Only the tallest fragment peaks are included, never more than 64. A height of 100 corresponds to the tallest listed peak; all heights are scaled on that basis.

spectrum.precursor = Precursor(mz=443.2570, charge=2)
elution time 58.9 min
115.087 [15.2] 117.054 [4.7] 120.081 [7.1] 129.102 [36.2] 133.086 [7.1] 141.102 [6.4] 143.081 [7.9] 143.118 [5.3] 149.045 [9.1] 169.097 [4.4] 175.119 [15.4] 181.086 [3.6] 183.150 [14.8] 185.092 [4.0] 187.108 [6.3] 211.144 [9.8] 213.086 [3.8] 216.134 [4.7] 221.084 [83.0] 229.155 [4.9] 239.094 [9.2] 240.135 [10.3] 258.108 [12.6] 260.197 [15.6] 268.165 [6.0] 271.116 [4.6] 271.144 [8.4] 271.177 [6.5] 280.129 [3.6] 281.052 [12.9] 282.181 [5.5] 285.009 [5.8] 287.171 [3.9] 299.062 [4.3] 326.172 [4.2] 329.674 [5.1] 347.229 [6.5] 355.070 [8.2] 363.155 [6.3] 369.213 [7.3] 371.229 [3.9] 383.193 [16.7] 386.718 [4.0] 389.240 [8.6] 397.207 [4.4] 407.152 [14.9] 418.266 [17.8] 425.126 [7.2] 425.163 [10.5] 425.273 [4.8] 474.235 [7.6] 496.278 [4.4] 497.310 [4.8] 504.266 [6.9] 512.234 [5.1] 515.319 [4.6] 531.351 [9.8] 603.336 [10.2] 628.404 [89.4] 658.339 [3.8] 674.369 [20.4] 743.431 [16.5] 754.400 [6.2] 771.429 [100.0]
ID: AADPLASKL (0.99)
Theoretical neutral mass: 884.4967 Da
Mass error: +3.1 ppm
Matched intensity: 28%
Cleavages seen: 6 of 8
From protein: Coatomer subunit beta (COPB1, P53618)
Order not fixed by the main ion series: K8-L9
Assigned peaks: 628.404 [y6+] | 418.266 [y4+] | 743.431 [y7+] | 260.197 [y2+] | 115.087 [a2+] | 258.108 [b3+] | 531.351 [y5+] | 143.081 [b2+] | 369.213 [int PLAS] | 347.229 [y3+] | 282.181 [int PLA] | 497.310 [int PLASK] | 397.207 [int ADPL] | 326.172 [int DPL] | 287.171 [int ASK]

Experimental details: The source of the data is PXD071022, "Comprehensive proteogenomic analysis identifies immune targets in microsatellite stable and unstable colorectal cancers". Origin (species): Homo sapiens. Proteolytic digestion was not part of the sample preparation. Tandem mass spectra were obtained on Orbitrap Ascend.